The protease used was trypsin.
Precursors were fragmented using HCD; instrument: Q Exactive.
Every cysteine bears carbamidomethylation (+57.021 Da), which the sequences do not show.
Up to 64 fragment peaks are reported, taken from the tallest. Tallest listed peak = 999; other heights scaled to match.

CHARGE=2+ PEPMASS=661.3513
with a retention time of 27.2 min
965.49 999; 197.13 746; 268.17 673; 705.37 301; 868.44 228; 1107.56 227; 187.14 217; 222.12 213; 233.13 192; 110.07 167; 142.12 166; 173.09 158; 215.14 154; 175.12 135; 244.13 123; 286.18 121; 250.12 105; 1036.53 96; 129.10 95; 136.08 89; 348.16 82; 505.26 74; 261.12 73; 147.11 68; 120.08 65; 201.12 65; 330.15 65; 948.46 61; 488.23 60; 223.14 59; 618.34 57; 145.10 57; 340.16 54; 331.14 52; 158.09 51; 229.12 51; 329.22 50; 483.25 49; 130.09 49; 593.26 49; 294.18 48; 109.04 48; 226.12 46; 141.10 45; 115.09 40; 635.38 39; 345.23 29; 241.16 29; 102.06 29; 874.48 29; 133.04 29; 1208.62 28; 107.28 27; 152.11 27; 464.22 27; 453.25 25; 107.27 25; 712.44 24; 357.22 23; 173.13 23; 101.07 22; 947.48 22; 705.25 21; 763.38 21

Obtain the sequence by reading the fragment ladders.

From precursor m/z 661.3513 and charge 2+, the neutral mass comes to 1320.688 Da.

y ions, from the C-terminus, starting at water plus a proton (19.018):
y1 175.12: +156.10 = R
y3 345.23: +170.11 = a mass that would fit A + V, or G + L/I
y4 505.26: +160.03 = C(+57.02)
y5 618.34: +113.08 = L/I
y6 705.37: +87.03 = S
y7 868.44: +163.07 = Y
y8 965.49: +97.05 = P
y9 1036.53: +71.04 = A
y10 1107.56: +71.03 = A
y11 1208.62: +101.06 = T
Difference between MH+ and the last y ion: 113.08 = L/I

The b series goes from the N-terminus, and its starting value is a proton (1.007):
b2 215.14: +214.13 = a mass that would fit L/I + T
b3 286.18: +71.04 = A
b4 357.22: +71.04 = A

Partial sequence: LTAAPYSLC(170.11 Da)R. Each L may be isoleucine.

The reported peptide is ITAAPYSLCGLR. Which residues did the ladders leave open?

Gap 170.11 -> GL (170.106)
Total: 1320.686 Da calculated, 1320.688 Da from the precursor.

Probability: 99%
Labelled peaks: 175.12 y1, 345.23 y3, 505.26 y4, 618.34 y5, 705.37 y6, 868.44 y7, 965.49 y8, 483.25 y8^2, 1036.53 y9, 1107.56 y10, 1208.62 y11, 215.14 b2, 286.18 b3, 357.22 b4, 158.09 y1-NH3, 488.23 y4-NH3, 947.48 y8-H2O, 948.46 y8-NH3, 197.13 b2-H2O, 268.17 b3-H2O, 187.14 a2, 329.22 a4, 145.10 int. TA-CO, 173.09 int. TA, 173.13 int. SL-CO, 201.12 int. SL, 226.12 int. TAA-H2O, 233.13 int. PY-CO, 244.13 int. TAA, 261.12 int. PY, 330.15 int. PYS-H2O, 331.14 int. LCG, 348.16 int. PYS, 133.04 imm. C(cam), 136.08 imm. Y